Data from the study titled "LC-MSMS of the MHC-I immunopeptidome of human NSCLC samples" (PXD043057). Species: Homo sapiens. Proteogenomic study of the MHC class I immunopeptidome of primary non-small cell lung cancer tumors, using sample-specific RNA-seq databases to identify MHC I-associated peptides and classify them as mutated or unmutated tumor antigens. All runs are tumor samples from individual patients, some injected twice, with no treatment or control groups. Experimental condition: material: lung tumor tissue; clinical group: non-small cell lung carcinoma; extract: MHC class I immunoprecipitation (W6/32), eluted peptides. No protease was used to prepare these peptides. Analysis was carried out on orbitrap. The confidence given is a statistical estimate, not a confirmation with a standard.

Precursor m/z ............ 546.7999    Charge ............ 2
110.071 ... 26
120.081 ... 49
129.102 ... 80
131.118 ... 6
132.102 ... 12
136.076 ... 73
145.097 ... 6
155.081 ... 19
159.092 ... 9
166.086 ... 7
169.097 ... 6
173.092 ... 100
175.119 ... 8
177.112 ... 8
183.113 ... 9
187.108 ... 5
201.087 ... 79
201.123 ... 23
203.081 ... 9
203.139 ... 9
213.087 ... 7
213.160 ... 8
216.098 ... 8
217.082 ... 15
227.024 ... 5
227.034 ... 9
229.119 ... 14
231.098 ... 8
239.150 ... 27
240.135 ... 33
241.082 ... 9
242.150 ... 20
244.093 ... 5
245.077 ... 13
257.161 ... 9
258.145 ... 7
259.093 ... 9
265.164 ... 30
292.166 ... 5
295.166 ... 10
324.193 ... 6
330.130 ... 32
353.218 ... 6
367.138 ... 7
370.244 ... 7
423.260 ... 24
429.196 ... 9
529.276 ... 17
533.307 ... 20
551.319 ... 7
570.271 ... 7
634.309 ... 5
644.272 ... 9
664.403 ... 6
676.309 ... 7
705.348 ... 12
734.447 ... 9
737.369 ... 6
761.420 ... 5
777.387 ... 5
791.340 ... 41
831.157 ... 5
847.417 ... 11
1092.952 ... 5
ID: AEEVLQKYL - 99%
PTMs: none
Bonds covered: 7 of 8
Observed mass: 1091.585 Da
Order not shown by the fragments: A1-E2
Fragment matches: 132.102 y1, 295.166 y2, 423.260 y3, 551.319 y4, 664.403 y5, 201.087 b2, 330.130 b3, 429.196 b4, 533.307 y4-H2O, 324.193 y5-NH3++, 173.092 a2, 370.244 internal-LQK, 136.076 imm Y